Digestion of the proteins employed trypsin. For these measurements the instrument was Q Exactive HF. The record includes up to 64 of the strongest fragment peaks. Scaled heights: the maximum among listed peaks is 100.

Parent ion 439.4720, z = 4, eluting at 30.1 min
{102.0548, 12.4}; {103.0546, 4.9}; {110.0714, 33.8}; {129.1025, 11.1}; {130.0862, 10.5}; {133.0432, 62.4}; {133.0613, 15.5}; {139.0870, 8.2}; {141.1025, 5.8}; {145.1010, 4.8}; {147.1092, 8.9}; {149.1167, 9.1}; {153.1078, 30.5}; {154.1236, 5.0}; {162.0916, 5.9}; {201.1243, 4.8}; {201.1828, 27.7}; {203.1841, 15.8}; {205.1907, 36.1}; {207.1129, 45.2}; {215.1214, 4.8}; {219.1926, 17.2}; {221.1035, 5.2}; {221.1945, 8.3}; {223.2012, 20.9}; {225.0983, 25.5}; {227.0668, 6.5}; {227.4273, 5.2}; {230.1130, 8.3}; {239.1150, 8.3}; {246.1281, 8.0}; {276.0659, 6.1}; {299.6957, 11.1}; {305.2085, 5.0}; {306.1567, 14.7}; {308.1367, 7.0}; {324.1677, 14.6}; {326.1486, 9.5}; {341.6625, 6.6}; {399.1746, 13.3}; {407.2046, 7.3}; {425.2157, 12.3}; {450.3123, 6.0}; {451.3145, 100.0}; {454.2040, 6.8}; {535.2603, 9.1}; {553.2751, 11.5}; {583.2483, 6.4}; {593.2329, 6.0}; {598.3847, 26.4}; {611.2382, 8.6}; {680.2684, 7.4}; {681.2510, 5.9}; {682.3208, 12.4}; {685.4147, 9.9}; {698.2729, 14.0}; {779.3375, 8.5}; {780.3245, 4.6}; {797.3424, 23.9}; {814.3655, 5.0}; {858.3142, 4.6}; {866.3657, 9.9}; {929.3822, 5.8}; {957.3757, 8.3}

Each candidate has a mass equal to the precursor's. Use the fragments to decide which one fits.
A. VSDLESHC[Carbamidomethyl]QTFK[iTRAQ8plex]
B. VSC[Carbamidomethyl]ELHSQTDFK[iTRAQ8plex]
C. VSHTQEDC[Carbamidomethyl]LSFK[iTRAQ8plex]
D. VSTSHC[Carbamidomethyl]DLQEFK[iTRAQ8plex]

C

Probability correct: 99%
Assignments: 102.0548 (immonium E) | 110.0714 (immonium H) | 133.0432 (immonium C(cam)) | 299.6957 (y2^2) | 306.1567 (b3-H2O) | 308.1367 (SHT-H2O internal) | 324.1677 (b3) | 326.1486 (SHT internal) | 341.6625 (b6^2) | 399.1746 (b7^2) | 407.2046 (b4-H2O) | 425.2157 (b4) | 451.3145 (y1) | 454.2040 (SHTQ internal) | 535.2603 (b5-H2O) | 553.2751 (b5) | 598.3847 (y2) | 682.3208 (b6) | 685.4147 (y3) | 779.3375 (b7-H2O) | 780.3245 (b7-NH3) | 797.3424 (b7) | 929.3822 (a8) | 957.3757 (b8)